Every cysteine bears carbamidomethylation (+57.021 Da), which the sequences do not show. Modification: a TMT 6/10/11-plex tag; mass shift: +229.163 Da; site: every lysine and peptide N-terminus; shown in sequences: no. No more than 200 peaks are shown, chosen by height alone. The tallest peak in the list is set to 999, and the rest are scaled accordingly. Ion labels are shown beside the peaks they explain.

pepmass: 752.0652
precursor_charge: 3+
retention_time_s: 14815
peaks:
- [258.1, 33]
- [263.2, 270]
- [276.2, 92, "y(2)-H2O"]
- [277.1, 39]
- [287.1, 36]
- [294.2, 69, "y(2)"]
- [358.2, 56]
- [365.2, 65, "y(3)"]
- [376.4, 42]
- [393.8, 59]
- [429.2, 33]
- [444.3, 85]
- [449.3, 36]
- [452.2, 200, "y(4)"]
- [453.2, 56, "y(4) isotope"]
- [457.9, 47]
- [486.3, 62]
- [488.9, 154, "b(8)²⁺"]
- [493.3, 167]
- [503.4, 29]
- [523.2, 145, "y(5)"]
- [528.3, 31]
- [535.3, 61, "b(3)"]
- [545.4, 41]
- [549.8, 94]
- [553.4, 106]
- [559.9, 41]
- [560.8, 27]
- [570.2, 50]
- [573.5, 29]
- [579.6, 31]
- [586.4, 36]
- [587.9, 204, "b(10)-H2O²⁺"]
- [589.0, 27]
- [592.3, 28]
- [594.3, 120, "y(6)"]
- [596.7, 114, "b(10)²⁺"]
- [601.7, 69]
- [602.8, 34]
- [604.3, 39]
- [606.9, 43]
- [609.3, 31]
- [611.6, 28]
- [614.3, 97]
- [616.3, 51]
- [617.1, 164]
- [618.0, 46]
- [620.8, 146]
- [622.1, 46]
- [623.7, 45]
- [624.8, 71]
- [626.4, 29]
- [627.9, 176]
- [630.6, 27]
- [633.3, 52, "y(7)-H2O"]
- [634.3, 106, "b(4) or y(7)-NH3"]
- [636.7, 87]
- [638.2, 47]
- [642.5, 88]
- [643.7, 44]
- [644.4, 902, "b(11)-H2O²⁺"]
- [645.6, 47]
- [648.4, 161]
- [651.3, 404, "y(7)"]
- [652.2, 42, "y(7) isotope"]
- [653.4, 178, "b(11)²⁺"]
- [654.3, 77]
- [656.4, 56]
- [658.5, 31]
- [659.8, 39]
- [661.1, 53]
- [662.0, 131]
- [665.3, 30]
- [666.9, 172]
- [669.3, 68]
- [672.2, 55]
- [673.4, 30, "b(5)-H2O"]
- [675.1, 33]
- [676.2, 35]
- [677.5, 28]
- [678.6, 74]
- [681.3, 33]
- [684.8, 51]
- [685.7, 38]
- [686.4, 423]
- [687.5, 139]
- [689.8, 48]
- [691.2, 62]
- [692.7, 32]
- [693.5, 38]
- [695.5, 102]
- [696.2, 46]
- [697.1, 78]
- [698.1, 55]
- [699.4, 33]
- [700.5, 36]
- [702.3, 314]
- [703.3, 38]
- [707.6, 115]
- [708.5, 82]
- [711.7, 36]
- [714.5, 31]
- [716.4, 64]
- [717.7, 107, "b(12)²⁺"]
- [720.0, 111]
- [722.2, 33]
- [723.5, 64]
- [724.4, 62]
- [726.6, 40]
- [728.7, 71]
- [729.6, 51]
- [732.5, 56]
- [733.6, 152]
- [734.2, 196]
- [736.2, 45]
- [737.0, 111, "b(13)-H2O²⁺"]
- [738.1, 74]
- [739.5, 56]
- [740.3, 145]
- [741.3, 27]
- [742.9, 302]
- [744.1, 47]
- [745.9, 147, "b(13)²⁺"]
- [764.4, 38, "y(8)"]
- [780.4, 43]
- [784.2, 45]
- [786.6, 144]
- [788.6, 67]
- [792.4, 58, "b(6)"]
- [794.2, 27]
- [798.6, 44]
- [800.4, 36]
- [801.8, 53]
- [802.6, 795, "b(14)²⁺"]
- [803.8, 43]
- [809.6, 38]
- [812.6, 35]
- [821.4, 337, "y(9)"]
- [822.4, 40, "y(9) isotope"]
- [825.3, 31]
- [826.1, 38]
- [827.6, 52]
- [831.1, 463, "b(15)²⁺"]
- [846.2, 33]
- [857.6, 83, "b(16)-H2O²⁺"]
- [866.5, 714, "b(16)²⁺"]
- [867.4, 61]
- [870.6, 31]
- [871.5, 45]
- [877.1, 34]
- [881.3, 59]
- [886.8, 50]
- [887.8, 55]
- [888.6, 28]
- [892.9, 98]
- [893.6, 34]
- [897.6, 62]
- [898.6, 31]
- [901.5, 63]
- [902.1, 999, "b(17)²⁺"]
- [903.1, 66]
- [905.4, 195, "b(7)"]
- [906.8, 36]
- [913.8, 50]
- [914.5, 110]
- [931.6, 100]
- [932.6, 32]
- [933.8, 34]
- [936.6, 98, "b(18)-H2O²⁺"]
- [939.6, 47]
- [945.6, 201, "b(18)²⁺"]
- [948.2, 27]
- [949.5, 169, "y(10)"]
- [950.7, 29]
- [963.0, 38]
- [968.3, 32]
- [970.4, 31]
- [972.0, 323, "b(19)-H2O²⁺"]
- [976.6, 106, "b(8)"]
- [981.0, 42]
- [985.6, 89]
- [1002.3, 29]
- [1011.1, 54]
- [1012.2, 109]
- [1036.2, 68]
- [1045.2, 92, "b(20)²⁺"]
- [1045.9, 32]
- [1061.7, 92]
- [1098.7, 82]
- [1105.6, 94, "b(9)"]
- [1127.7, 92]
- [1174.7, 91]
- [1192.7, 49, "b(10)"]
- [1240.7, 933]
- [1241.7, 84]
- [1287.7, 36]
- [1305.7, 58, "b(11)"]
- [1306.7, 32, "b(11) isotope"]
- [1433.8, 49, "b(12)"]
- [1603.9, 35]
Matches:
#1 SFAVGTLAESIQGLGAASAQF	0.90
Chemical formula: C98[13C]4H161N24[15N]O32
Theoretical neutral mass: 2253.1844 Da
Protein: Importin 4 (Predicted), isoform CRA_b (Ipo4, A6KH24)
Taxon: Rattus norvegicus
Precursor neutral mass: 2253.174 Da
Cleavage: one end was not made by the enzyme
Residues the ladder does not order: S1-A3, V4-T6

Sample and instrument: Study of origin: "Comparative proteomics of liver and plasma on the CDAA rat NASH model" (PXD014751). The material is from Rattus norvegicus. Sample details: strain: Han Wistar (RjHan:WI); time: 12 weeks on diet; diet: CDAA and CSAA animals mixed in one TMT plex. Digestion protease: trypsin. Instrument: Orbitrap Fusion Lumos (fragmentation by CID). Fragment m/z values are accurate only to about 0.5.